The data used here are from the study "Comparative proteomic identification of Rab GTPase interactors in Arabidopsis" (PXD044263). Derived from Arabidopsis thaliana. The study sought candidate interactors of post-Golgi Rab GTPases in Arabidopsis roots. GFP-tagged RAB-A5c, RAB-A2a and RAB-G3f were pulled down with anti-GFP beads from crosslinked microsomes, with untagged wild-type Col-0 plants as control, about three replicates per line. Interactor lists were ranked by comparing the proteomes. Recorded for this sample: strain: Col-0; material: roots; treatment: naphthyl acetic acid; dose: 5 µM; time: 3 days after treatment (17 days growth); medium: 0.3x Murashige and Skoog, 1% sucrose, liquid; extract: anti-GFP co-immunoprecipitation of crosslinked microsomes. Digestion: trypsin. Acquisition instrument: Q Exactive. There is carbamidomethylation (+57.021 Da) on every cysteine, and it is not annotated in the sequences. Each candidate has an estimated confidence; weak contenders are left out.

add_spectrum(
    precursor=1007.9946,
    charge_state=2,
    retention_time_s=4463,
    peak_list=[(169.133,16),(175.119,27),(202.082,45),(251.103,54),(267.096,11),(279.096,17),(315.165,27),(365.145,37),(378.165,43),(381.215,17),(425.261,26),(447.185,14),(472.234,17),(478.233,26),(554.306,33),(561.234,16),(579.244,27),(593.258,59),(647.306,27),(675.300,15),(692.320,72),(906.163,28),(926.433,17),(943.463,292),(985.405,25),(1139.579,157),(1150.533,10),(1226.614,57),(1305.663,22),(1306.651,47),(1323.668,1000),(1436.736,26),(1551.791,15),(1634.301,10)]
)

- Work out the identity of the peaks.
  y1 +R 175.119, y3 +LH 425.261, y4 +E 554.306, y7 +PYE 943.463, y9 +PV 1139.579, y10 +S 1226.614, y11 +P 1323.668, y12 +L 1436.736, b3 +VDY 378.165, b5 +SN 579.244, b6 +L 692.320, y7-NH3 926.433, y11-H2O 1305.663, y11-NH3 1306.651, b4-H2O 447.185, b5-H2O 561.234, b6-NH3 675.300, int. SN 202.082, int. YS 251.103, int. DY 279.096, int. SNL 315.165, int. YSN 365.145, int. PSPV 381.215

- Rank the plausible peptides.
  VDYSNLPSPVPYEELHR
Est. probability: 99%
Next best: none found